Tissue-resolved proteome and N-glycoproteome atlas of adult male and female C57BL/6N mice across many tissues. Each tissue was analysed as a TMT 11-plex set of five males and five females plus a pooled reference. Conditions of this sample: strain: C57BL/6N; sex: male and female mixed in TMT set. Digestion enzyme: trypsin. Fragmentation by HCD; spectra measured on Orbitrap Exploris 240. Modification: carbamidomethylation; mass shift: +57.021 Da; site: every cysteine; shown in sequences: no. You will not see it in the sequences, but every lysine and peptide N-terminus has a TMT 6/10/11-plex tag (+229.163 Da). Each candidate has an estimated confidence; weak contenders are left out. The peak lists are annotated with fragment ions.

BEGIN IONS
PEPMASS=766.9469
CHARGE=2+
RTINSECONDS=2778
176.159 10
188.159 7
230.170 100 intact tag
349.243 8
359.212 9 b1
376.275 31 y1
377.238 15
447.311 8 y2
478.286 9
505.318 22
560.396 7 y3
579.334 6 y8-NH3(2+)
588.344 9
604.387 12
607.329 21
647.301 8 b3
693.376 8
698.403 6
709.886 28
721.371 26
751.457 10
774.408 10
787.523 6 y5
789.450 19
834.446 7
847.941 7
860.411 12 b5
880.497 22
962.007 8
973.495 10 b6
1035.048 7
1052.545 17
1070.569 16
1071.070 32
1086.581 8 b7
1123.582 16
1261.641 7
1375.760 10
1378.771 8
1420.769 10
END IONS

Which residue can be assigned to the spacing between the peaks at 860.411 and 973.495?
Spacing 113.084 -> leucine or isoleucine (L/I), residue mass 113.084.

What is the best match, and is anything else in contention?
EQCVNLLAK (99%)
Probably mixed in: FTENPKAGDEFVEK [z=3] - 478.29: b2, 505.32: y2, 604.39: y3, 607.33: b3, 721.37: b4, 751.46: y4, 880.50: y5, 1052.55: y7, 1123.58: y8